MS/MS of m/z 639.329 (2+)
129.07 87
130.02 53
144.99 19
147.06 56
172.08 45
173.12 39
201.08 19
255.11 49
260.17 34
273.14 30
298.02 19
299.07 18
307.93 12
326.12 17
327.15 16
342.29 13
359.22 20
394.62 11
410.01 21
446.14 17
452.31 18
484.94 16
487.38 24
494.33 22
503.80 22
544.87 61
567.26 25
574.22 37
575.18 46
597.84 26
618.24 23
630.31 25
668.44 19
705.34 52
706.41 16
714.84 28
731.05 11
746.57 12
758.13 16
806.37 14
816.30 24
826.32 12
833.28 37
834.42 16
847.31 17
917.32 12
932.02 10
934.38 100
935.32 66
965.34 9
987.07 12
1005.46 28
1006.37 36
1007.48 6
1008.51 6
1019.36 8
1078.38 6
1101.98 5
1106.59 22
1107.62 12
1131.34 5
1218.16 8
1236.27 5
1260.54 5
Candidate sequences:
1. GNTATQMSQVLK | 0.99
Explained intensity: 51% | Bond coverage: 10 of 11 | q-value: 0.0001 | Protein: Leukocyte elastase inhibitor (serpinb6.L, Q7SYX2) | Protein's organism: Xenopus laevis | Measured neutral mass: 1276.643 Da
Fragment assignments: 129.07 y1-H2O | 147.06 y1 | 172.08 b2 | 255.11 b3-H2O | 260.17 y2 | 273.14 b3 | 326.12 b4-H2O | 359.22 y3 | 487.38 y4 | 574.22 y5 | 630.31 parent-H2O^2 | 705.34 y6 | 706.41 y6 iso1 | 816.30 y7-NH3 | 833.28 y7 | 834.42 y7 iso1 | 934.38 y8 | 935.32 y8 iso1 | 1005.46 y9 | 1106.59 y10 | 1107.62 y10 iso1 | 1131.34 b11

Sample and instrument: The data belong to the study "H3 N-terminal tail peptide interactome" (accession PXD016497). Source organism: Xenopus laevis. Recorded for this sample: material: egg extract; extract: biotinylated H3.3 N-terminal tail peptide pull-down, streptavidin beads. The enzyme used for digestion was trypsin. Run on Orbitrap Fusion, fragmented with HCD. Fragment m/z values are accurate only to about 0.5.